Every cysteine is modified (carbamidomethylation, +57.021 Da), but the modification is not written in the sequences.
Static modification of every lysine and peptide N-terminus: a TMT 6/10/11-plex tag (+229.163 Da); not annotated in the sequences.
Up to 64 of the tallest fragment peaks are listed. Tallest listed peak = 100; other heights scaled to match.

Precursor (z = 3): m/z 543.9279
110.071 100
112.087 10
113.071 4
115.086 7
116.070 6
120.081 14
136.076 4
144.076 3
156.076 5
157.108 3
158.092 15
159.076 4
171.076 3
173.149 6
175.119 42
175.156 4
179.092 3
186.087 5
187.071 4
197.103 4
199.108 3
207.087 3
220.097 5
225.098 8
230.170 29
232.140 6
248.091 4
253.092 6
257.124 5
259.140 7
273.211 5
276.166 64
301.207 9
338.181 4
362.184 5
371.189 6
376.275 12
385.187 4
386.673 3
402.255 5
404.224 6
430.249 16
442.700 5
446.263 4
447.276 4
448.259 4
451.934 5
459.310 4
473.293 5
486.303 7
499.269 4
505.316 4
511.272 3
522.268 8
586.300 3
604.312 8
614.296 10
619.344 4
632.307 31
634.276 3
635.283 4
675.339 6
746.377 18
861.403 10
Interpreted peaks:
175.12  y1+ +R
276.17  y2+ +T
675.34  y6+
746.38  y7+ +A
861.40  y8+ +N(+0.98)
301.21  b1+ +A
430.25  b2+ +E
632.31  b4+ +N(+0.98)S
385.19  b5++ +H
442.70  b6++ +N(+0.98)
157.11  y1-H2O+
158.09  y1-NH3+
259.14  y2-NH3+
614.30  b4-H2O+
273.21  a1+
402.26  a2+
604.31  a4+
159.08  int N(+0.98)A-CO
186.09  int GQ
187.07  int N(+0.98)A
197.10  int SH-CO
207.09  int SH-H2O
225.10  int SH
253.09  int HN(+0.98)
257.12  int AGQ
110.07  Imm-H
112.09  Imm-R-NH3
230.17  tag ion
Likeliest peptide: AEN(+0.98)SHN(+0.98)AGQVDTR
Probability: 95%
Modifications: deamidation on N3 and deamidation on N6
Elemental formula: C62[13C]4H105N20[15N]O27
Explained intensity: 71%
Backbone bonds with an ion: 8 of 12
Protein: Ankyrin repeat and KH domain-containing protein 1 (ANKHD1, Q8IWZ3)
Precursor neutral mass: 1628.762 Da
Stretches of unproven order: N3-S4, G8-D11

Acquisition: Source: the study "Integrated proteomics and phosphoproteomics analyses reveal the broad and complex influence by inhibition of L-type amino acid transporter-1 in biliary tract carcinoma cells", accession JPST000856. The sample derives from Homo sapiens. Four biliary tract cancer cell lines were treated with the LAT1-specific inhibitor JPH203 to examine changes in protein expression and phosphorylation signalling. Treated and control samples of each cell line were labelled with tandem mass tags and analysed as whole proteome and as IMAC-enriched phosphoproteome, each labelled set split into several fractions. The sample was digested using trypsin. Mass spectrometer: Q Exactive.